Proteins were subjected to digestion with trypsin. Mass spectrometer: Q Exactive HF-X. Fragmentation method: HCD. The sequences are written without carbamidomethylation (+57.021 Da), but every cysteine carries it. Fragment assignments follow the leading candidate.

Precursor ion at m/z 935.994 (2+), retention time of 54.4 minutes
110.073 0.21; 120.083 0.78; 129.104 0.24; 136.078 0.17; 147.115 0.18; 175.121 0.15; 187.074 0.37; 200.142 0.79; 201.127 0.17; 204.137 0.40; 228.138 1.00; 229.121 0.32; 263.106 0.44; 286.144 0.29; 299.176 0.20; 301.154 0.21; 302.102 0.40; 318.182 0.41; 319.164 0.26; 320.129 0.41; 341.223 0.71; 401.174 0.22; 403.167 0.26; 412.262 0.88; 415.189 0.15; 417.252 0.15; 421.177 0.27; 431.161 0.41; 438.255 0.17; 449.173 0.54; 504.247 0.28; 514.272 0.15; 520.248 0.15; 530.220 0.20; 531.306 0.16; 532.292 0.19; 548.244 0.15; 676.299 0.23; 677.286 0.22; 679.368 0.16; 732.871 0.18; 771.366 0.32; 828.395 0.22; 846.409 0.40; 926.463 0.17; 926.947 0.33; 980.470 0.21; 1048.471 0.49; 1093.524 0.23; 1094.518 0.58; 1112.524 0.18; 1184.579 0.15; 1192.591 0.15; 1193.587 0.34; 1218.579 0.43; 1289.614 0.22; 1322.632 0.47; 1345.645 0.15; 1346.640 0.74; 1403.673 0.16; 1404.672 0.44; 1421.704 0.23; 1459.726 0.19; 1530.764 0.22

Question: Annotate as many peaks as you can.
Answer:
147.115  y1 +K
504.247  y5
676.299  y7 +GN[+0.9840]
846.409  y9 +GL
1048.471  y11 +SD
1218.579  y13 +GI
1289.614  y14 +A
1346.640  y15 +G
1459.726  y16 +L
1530.764  y17 +A
228.138  b2 +NI
341.223  b3 +I
412.262  b4 +A
129.104  y1-18
201.127  y2-17
828.395  y9-18
200.142  a2
286.144  int DGL
299.176  int LGAG

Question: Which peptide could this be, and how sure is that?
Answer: NIIALGAGISDGLGN[+0.9840]GDNAK 95%

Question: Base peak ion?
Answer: m/z 228.138, ion b2, the first 2 residues (NI), charge 1+.

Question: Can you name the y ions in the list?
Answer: y1, y5, y7, y9, y11, y13, y14, y15, y16 and y17.